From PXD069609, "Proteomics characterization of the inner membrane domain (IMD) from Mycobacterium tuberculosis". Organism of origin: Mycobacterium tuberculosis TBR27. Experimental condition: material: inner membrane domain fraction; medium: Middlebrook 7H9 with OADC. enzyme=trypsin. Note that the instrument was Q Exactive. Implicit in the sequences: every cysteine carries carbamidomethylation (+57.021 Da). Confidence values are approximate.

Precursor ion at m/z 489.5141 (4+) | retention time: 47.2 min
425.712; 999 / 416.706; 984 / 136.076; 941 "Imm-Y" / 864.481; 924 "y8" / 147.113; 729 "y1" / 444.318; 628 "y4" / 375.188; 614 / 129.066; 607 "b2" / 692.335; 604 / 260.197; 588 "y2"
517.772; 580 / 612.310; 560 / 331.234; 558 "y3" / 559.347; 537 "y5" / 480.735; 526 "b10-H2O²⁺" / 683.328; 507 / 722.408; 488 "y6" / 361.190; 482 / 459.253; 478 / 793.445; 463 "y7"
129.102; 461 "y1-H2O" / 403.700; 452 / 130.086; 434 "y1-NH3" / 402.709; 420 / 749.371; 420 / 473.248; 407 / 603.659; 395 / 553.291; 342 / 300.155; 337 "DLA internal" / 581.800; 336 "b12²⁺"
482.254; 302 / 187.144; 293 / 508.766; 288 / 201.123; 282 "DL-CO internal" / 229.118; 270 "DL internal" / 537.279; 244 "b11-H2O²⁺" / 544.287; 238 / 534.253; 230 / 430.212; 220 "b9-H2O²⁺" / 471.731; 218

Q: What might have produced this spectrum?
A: GASAARPEHTLAAYDLALK
Estimated confidence: 0.99

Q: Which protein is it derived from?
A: Probable glycerophosphodiester phosphodiesterase 1 (glpQ1, P9WMU3), residues 19 to 37.

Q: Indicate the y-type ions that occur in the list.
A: y1, y2, y3, y4, y5, y6, y7 and y8.